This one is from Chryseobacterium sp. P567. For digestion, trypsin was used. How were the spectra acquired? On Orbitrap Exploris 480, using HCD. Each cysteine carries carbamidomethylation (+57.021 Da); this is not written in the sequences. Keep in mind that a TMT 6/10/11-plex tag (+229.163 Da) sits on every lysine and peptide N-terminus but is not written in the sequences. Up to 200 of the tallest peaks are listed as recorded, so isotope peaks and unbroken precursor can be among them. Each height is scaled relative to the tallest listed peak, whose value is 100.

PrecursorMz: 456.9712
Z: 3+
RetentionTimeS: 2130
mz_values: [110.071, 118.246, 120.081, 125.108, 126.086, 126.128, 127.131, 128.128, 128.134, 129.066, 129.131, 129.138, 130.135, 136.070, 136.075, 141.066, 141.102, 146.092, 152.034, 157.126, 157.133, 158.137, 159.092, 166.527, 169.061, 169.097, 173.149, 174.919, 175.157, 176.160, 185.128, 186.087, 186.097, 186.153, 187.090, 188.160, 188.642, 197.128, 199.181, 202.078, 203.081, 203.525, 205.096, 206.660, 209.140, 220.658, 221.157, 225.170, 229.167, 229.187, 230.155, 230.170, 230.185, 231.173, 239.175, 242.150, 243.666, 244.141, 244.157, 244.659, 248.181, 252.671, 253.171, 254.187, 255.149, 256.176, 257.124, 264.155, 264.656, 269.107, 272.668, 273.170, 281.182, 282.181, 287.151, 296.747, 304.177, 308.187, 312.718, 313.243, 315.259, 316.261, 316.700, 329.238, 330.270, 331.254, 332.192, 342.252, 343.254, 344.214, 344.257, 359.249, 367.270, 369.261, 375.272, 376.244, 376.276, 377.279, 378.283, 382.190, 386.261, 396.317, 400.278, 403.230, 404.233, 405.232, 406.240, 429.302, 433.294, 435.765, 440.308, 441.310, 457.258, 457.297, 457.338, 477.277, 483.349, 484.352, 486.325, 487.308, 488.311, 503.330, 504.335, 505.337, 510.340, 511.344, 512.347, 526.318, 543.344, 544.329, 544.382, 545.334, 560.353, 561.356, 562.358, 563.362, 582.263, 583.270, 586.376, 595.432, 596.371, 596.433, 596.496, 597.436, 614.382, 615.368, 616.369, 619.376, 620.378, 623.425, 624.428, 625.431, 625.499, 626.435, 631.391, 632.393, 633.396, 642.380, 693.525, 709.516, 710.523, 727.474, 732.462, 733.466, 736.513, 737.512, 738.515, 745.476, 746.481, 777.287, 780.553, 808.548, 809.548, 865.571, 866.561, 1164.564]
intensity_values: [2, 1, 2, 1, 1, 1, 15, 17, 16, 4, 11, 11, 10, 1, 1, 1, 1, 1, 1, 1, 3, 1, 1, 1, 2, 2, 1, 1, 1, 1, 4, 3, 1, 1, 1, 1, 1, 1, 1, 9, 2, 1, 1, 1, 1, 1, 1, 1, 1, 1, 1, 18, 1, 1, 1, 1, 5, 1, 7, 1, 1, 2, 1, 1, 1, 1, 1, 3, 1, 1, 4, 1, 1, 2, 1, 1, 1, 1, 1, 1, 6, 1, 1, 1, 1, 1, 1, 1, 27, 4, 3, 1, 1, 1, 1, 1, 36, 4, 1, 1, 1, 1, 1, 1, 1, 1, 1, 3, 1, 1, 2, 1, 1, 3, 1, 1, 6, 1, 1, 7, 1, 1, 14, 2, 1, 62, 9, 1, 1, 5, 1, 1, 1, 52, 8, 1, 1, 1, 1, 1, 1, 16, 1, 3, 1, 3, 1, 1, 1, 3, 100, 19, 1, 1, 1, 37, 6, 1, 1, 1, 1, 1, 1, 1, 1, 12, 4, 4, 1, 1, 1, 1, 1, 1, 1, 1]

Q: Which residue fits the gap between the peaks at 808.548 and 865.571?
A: The step is 57.023; glycine (G) has residue mass 57.021 and matches it.

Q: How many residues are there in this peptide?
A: Residue count: 9.

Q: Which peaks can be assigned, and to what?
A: 126.13 (reporter ion) | 127.13 (reporter ion) | 128.13 (reporter ion) | 128.13 (reporter ion) | 129.07 (int(AG)) | 129.13 (reporter ion) | 129.14 (reporter ion) | 130.14 (reporter ion) | 141.10 (int(PA-CO)) | 157.13 (int(AI-CO)) | 158.14 (int(AI-CO) M+1) | 169.10 (int(PA)) | 185.13 (int(AI)) | 186.09 (int(GQ)) | 187.09 (int(GQ) M+1) | 188.64 (y1++) | 230.17 (whole tag) | 231.17 (whole tag M+1) | 242.15 (int(IAG)) | 244.16 (y2-NH3++) | 244.66 (y2-NH3++ M+1) | 252.67 (y2++) | 253.17 (y2++ M+1) | 257.12 (int(AGQ)) | 272.67 (y3-NH3++) | 273.17 (y3-NH3++ M+1) | 281.18 (y3++) | 282.18 (int(PAI)) | 308.19 (y4-NH3++) | 315.26 (a1) | 316.26 (a1 M+1) | 316.70 (y4++) | 343.25 (b1) | 344.26 (b1 M+1) | 359.25 (y1-NH3) | 376.28 (y1) | 377.28 (y1 M+1) | 378.28 (y1 M+2) | 440.31 (b2) | 441.31 (b2 M+1) | 483.35 (a3) | 484.35 (a3 M+1) | 486.33 (y2-H2O) | 487.31 (y2-NH3) | 488.31 (y2-NH3 M+1) | 504.34 (y2) | 505.34 (y2 M+1) | 511.34 (b3) | 512.35 (b3 M+1) | 543.34 (y3-H2O) | 544.33 (y3-NH3) | 545.33 (y3-NH3 M+1) | 561.36 (y3) | 562.36 (y3 M+1) | 563.36 (y3 M+2) | 596.43 (a4) | 597.44 (a4 M+1) | 614.38 (y4-H2O) | 615.37 (y4-NH3) | 616.37 (y4-NH3 M+1) | 624.43 (b4) | 625.43 (b4 M+1) | 626.44 (b4 M+2) | 632.39 (y4) | 633.40 (y4 M+1) | 709.52 (a5) | 710.52 (a5 M+1) | 737.51 (b5) | 738.52 (b5 M+1) | 745.48 (y5) | 746.48 (y5 M+1) | 780.55 (a6) | 808.55 (b6) | 809.55 (b6 M+1) | 865.57 (b7)

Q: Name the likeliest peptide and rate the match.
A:
- LPAIIAGQK: 99%

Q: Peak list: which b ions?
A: b1, b2, b3, b4, b5, b6 and b7.

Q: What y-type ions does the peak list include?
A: y1, y2, y3, y4 and y5.

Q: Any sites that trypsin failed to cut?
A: No.

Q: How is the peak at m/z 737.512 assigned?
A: The signal at m/z 737.512 corresponds to b5, namely the first 5 residues (LPAII), charge 1+.